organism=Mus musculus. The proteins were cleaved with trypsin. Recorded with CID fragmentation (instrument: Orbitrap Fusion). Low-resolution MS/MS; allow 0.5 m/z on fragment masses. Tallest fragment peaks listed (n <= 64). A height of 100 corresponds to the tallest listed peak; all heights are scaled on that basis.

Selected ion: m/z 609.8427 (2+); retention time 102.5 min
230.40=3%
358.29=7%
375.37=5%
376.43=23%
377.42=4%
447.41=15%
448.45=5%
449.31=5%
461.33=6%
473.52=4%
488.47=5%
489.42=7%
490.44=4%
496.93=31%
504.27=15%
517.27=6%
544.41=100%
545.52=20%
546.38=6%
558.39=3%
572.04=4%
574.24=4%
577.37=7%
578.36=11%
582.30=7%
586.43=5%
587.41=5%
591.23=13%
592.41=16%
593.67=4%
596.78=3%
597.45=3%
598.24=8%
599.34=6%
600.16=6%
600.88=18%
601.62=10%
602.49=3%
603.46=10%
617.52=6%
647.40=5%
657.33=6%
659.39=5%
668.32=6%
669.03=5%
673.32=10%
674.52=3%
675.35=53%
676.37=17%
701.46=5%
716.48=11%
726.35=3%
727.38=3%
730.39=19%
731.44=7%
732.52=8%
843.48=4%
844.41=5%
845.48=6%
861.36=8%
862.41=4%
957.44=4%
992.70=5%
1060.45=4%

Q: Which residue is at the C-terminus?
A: Residue: lysine (K).

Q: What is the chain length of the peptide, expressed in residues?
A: Number of residues: 9.

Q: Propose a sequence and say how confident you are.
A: LLMMGEPAK[TMT6plex] (prob. 99%)

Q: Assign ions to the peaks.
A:
y(1)	376.43
y(1) isotope	377.42
y(2)	447.41
y(2) isotope	448.45
a(4)	461.33
b(4)	489.42
y(7)++	496.93
y(3)	544.41
y(3) isotope	545.52
prec-H2O++	600.88
a(6)	647.40
b(6)-H2O	657.33
y(4)	673.32
b(6)	675.35
b(6) isotope	676.37
y(5)	730.39
y(5) isotope	731.44
y(6)-NH3	844.41
y(6)	861.36
y(6) isotope	862.41
y(7)	992.70